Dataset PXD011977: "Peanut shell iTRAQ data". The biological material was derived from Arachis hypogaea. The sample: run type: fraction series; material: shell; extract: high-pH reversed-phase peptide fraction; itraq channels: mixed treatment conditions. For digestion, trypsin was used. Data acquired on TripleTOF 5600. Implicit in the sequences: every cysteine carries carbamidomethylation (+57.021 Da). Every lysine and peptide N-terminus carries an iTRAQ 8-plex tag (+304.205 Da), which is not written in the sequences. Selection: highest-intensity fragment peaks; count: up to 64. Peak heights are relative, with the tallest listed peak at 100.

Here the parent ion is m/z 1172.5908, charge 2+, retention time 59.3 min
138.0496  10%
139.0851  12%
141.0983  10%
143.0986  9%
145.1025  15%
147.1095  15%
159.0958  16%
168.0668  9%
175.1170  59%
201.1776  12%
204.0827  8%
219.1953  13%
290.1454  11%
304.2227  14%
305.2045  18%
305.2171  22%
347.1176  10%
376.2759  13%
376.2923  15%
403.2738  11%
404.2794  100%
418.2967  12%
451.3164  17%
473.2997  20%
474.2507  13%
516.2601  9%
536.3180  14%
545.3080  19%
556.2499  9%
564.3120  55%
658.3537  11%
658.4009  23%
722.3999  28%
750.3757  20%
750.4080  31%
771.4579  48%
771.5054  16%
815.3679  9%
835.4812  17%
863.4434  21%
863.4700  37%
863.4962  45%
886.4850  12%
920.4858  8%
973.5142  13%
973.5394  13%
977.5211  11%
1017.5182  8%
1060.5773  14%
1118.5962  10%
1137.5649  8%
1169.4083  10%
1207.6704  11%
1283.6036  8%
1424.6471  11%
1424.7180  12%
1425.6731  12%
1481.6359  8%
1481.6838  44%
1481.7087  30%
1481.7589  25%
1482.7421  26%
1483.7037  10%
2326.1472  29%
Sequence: VCWIGGCFSSDILAAIDR 0.99
PTMs: only the fixed ones; Theoretical neutral mass: 2343.1658 Da; Error: +0.5 ppm; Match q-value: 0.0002; Neutral mass: 2343.167 Da
What each peak is:
* 175.1170 = y1
* 290.1454 = y2
* 347.1176 = internal CW
* 376.2923 = a1
* 404.2794 = b1
* 536.3180 = a2
* 545.3080 = y5
* 564.3120 = b2
* 658.4009 = y6
* 722.3999 = a3
* 771.4579 = y7
* 835.4812 = a4
* 863.4700 = b4
* 886.4850 = y8
* 920.4858 = b5
* 973.5394 = y9
* 977.5211 = b6
* 1060.5773 = y10
* 1137.5649 = b7
* 1481.7087 = y14